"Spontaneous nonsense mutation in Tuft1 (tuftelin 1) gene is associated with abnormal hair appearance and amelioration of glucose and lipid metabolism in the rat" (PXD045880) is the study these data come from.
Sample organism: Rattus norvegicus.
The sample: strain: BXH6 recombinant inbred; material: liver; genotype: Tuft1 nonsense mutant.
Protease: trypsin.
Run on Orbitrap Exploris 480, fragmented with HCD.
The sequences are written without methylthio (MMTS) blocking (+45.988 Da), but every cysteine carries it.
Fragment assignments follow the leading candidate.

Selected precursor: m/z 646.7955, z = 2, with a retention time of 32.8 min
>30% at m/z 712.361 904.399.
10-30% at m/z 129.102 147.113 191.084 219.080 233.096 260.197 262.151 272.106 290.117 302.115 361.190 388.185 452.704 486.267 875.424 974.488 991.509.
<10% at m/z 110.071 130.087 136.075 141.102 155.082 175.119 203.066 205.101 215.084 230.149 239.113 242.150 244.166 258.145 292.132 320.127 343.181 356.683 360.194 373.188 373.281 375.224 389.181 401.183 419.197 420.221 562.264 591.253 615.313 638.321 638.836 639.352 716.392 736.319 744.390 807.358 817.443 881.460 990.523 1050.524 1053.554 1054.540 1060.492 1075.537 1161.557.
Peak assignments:
ion	m/z
y1 +R	175.119
y2 +S	262.151
y6	736.319
y7 +A	807.358
y8 +P	904.399
y8(2+)	452.704
y10 +GV	1060.492
b2 +MT	233.096
b3 +G	290.117
b4 +V	389.181
b2-18	215.084
b3-18	272.106
a2	205.101
a4	361.190
TGV internal	258.145
Peptide matches: {"MTGVPAEETDSR": "confident, 99%"}
Theoretical neutral mass: 1291.5714 Da
Precursor error: +3.9 ppm
Matched intensity: 38%
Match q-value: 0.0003
Source protein: Oxidation resistance protein 1 (Oxr1, Q4V8B0)
Residues: 297-308
Organism: Rattus norvegicus
Observed mass: 1291.576 Da